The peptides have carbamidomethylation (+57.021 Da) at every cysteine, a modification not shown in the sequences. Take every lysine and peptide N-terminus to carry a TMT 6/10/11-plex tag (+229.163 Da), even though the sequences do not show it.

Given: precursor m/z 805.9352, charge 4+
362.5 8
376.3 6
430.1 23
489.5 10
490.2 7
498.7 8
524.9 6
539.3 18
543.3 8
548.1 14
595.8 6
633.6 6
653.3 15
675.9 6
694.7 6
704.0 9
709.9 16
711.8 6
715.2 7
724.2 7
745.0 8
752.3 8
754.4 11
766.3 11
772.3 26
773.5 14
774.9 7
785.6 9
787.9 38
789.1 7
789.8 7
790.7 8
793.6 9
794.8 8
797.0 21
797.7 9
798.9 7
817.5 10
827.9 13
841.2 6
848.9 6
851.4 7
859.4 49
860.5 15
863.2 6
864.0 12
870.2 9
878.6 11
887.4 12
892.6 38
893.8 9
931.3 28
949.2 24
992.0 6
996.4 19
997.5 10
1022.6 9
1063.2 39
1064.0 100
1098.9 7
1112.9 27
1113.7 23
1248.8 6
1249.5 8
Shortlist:
1. HKPGAVQETTFELGGDVHSGTALPASR | very high, 99%
Mods: only the fixed ones | Precursor error: +2.3 ppm | Share of listed intensity explained: 55% | Bonds covered: 15 of 26 | Protein: Afadin (Afdn, Q9QZQ1)
Interpreted peaks: 430.1 = y4, 498.7 = y10++, 524.9 = b6++, 543.3 = y5, 653.3 = b8++, 704.0 = b9++, 715.2 = y7, 724.2 = b2, 754.4 = b10++ or y8-H2O, 772.3 = y8, 773.5 = y8 M+1, 774.9 = y16-H2O++, 787.9 = b18+++, 827.9 = b11++, 841.2 = y9-H2O, 859.4 = y9, 860.5 = y9 M+1, 878.6 = b4, 892.6 = b12++, 949.2 = b13++, 996.4 = y10, 997.5 = y10 M+1, 1064.0 = b16++, 1112.9 = b17++, 1249.5 = y25++ or y13-H2O

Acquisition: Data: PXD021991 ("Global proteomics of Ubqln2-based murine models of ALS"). Organisms in this study: Homo sapiens and Mus musculus. The study asks how loss or mutation of the proteasome shuttle UBQLN2, linked to familial ALS/FTD, changes the proteome of mouse neural tissue. This dataset is one TMT10-plex of hippocampus from Ubqln2 knockout and wild-type littermate male mice. It was split into 12 high-pH reversed-phase fractions, each analysed by SPS-MS3. Conditions of this sample: material: hippocampus; tmt channels: Ubqln2 knockout and wild type littermates mixed; method: TMT10-plex SPS-MS3, Orbitrap Fusion; fraction: 6. Proteins were cut into peptides with trypsin. MS2 fragmentation method: CID. Fragments were measured at unit resolution, so match them within 0.5 m/z.